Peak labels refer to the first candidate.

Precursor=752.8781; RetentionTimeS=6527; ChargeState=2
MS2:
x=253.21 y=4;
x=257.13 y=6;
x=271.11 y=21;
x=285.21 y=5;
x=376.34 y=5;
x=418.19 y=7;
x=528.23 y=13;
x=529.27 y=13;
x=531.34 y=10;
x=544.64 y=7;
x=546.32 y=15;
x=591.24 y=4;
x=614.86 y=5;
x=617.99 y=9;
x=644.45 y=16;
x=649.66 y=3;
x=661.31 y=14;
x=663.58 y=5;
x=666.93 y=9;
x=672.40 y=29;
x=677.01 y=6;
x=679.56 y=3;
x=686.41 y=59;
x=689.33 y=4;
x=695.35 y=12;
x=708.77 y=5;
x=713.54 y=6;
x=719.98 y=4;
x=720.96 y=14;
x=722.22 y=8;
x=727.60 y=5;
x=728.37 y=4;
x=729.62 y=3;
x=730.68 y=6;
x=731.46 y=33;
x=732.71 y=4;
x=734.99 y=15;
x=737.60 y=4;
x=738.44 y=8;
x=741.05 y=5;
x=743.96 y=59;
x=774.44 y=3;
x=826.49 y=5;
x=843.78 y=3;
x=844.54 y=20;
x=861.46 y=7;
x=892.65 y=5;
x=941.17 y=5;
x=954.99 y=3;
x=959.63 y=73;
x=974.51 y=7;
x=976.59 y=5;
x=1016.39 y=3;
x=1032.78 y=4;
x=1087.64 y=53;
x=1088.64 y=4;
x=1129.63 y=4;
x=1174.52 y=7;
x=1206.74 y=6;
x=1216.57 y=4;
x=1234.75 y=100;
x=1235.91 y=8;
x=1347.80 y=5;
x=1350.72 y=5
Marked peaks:
  271.11 y2+
  418.19 y3+
  546.32 y4+
  661.31 y5+
  774.44 y6+
  861.46 y7+
  974.51 y8+
  1174.52 y10+
  531.34 b3+
  644.45 b4+
  731.46 b5+
  844.54 b6+
  959.63 b7+
  1087.64 b8+
  1234.75 b9+
  686.41 b10++
  253.21 y2-H2O+
  528.23 y4-H2O+
  529.27 y4-NH3+
  713.54 b5-H2O+
  826.49 b6-H2O+
  1206.74 a9+
  743.96 parent-H2O++
  1088.64 b8+ iso1
  1235.91 b9+ iso1
Potential peptides: {"[+229.1629]-TAELSLDQFHD": "99%"}
Molecular formula: C63[13C]4H102N15[15N]O23
Monoisotopic mass: 1503.7408 Da
Share of listed intensity explained: 70%
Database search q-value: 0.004
Stretches of unproven order: A2-E3

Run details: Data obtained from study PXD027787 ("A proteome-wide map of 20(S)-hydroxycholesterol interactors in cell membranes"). Derived from Mus musculus. Sample conditions: strain: NIH3T3; material: cell lysate; extract: biotinylated 20(S)-hydroxycholesterol probe pulldown; method: TMT6plex labelling, real-time search. Proteolysis was carried out with trypsin. The experiment used CID for fragmentation. MS2 resolution: low (0.5 m/z tolerance).